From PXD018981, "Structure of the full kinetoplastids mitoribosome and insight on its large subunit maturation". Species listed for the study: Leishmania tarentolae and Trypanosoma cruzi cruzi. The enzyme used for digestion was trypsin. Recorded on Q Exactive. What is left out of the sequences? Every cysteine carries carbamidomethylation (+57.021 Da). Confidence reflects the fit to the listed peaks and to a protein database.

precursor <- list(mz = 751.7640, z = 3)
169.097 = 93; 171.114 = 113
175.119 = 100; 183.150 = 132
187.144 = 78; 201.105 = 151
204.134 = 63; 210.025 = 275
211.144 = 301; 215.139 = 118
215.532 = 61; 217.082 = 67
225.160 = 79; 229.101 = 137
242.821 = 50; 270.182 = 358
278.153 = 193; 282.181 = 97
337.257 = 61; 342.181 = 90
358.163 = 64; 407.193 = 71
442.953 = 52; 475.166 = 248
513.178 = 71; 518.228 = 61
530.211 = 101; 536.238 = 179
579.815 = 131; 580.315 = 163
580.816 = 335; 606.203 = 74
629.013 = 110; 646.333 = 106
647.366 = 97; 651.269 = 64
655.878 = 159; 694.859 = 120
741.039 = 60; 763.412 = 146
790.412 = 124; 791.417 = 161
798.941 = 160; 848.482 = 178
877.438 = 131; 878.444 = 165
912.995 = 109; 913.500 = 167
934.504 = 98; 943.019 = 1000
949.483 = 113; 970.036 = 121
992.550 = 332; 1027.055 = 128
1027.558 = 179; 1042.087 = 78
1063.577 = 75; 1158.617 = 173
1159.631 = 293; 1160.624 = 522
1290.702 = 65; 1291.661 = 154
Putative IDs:
#1 GLVVPVLRDVQKADFAQIER [highly likely]
Mods: none
Formula: C101H169N29O29
Matched intensity: 26%
Stretches of unproven order: G1-L2, P5-K12, F15-E19
Matched peaks:
169.097 = 93 ?; 171.114 = 113 b2
175.119 = 100 y1; 183.150 = 132 ?
187.144 = 78 ?; 201.105 = 151 ?
204.134 = 63 ?; 210.025 = 275 ?
211.144 = 301 ?; 215.139 = 118 ?
215.532 = 61 ?; 217.082 = 67 ?
225.160 = 79 ?; 229.101 = 137 ?
242.821 = 50 ?; 270.182 = 358 b3
278.153 = 193 ?; 282.181 = 97 ?
337.257 = 61 ?; 342.181 = 90 ?
358.163 = 64 ?; 407.193 = 71 ?
442.953 = 52 ?; 475.166 = 248 ?
513.178 = 71 ?; 518.228 = 61 ?
530.211 = 101 ?; 536.238 = 179 ?
579.815 = 131 ?; 580.315 = 163 ?
580.816 = 335 ?; 606.203 = 74 ?
629.013 = 110 ?; 646.333 = 106 ?
647.366 = 97 ?; 651.269 = 64 ?
655.878 = 159 ?; 694.859 = 120 ?
741.039 = 60 ?; 763.412 = 146 y6
790.412 = 124 ?; 791.417 = 161 ?
798.941 = 160 ?; 848.482 = 178 ?
877.438 = 131 ?; 878.444 = 165 y7
912.995 = 109 ?; 913.500 = 167 ?
934.504 = 98 y16-NH3++; 943.019 = 1000 y16++
949.483 = 113 y8; 970.036 = 121 ?
992.550 = 332 y17++; 1027.055 = 128 ?
1027.558 = 179 ?; 1042.087 = 78 y18++
1063.577 = 75 ?; 1158.617 = 173 ?
1159.631 = 293 ?; 1160.624 = 522 ?
1290.702 = 65 ?; 1291.661 = 154 ?